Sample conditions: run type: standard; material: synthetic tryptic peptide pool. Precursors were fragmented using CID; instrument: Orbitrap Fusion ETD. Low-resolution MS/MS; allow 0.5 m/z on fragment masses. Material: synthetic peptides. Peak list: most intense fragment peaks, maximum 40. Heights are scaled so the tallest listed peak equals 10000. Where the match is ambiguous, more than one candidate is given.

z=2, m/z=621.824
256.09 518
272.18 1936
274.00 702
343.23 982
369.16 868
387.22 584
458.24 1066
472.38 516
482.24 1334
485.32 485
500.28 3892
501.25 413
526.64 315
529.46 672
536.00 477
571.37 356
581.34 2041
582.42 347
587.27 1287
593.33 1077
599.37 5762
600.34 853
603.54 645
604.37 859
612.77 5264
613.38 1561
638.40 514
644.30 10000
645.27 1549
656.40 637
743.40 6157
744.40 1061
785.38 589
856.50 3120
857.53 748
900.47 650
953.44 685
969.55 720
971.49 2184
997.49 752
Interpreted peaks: y2 +PR (272.18), y3 +A (343.23), y4 +D (458.24), y5 +E (587.27), y6 +G (644.30), y7 +V (743.40), y8 +L (856.50), y9 +L (969.55), y9++ (485.32), y10++ +T (536.00), b3 +DGT (274.00), b4 +L (387.22), b5 +L (500.28), b6 +V (599.37), b7 +G (656.40), b8 +E (785.38), b9 +D (900.47), b10 +A (971.49), b3-H2O (256.09), b4-H2O (369.16), b5-H2O (482.24), b6-H2O (581.34), b7-H2O (638.40), b10-H2O (953.44), a5 (472.38), a6 (571.37), p-H2O++ (612.77), b5 iso1 (501.25), b6-H2O iso1 (582.42), b6 iso1 (600.34), y6 iso1 (645.27), y7 iso1 (744.40), y8 iso1 (857.53)
Top hit: DGTLLVGEDAPR
Probability: 99%
Mods: none; Calculated monoisotopic mass: 1241.6252 Da; Backbone bonds with an ion: 9 of 11; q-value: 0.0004